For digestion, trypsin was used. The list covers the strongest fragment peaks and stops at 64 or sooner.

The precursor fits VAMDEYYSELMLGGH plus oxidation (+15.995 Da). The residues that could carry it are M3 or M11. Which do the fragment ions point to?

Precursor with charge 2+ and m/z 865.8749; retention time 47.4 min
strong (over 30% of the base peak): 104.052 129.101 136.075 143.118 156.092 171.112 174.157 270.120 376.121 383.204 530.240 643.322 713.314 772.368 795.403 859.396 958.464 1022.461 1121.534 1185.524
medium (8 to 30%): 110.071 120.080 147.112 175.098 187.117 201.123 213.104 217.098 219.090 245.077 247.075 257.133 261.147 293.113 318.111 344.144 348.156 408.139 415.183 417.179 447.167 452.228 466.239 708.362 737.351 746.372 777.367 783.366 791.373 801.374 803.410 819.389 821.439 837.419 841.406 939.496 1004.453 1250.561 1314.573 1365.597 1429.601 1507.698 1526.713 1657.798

Site: M11. Peptide: VAMDEYYSELM(+15.99)LGGH. The fragment evidence, y8+ at 859.396, y9+ at 1022.461 and y10+ at 1185.524, agrees with M11 but not with M3.

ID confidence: 0.99
Ions assigned: y9+ at 1022.46; y8+ at 859.40; b2+ at 171.11; y9-CH4SO+ at 958.46; y8-CH4SO+ at 795.40; y10+ at 1185.52; y4+ at 383.20; a2+ at 143.12; imm Y at 136.08; y3+ at 270.12; imm M at 104.05; y5+ at 530.24; y7+ at 772.37; y6+ at 643.32; internal MD at 247.08; internal DE at 245.08; y12+ at 1429.60; internal DEY at 408.14; y5-CH4SO+ at 466.24; imm H at 110.07; internal AMD at 318.11; b4+ at 417.18; y12-CH4SO+ at 1365.60; y11+ at 1314.57; y11-CH4SO+ at 1250.56; internal EY at 293.11; y9-H2O+ at 1004.45